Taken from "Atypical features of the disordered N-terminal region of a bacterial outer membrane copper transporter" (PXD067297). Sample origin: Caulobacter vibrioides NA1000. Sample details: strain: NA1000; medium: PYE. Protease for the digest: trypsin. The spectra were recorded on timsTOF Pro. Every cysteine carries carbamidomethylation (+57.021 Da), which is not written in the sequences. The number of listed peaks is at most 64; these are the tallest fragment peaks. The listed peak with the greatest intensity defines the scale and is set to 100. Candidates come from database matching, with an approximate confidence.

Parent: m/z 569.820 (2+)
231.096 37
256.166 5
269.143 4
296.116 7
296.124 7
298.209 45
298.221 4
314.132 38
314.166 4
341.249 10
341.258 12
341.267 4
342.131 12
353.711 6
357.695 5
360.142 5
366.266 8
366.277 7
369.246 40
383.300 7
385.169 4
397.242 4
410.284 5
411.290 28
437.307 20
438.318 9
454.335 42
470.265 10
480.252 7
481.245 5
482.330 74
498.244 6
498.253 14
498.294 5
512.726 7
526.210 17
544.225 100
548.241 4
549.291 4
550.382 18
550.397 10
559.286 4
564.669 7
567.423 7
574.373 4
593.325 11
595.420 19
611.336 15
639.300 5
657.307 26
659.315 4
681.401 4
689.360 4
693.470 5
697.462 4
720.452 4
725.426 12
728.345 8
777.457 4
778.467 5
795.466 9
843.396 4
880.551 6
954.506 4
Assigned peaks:
231.096  y2
296.124  PSE-H2O internal
298.209  b3
314.132  PSE internal
342.131  y3-H2O
360.142  y3
383.300  a4
411.290  b4
454.335  a5
482.330  b5
526.210  y5-H2O
544.225  y5
567.423  a6
595.420  b6
639.300  y6-H2O
657.307  y6
728.345  y7
954.506  y9
Sequences that fit:
1. ALLLALPSEPD: 99%
Chemical formula: C52H87N11O17; Calculated monoisotopic mass: 1137.6281 Da; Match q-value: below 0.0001; Observed mass: 1137.625 Da; Peptide ends: one end was not made by the enzyme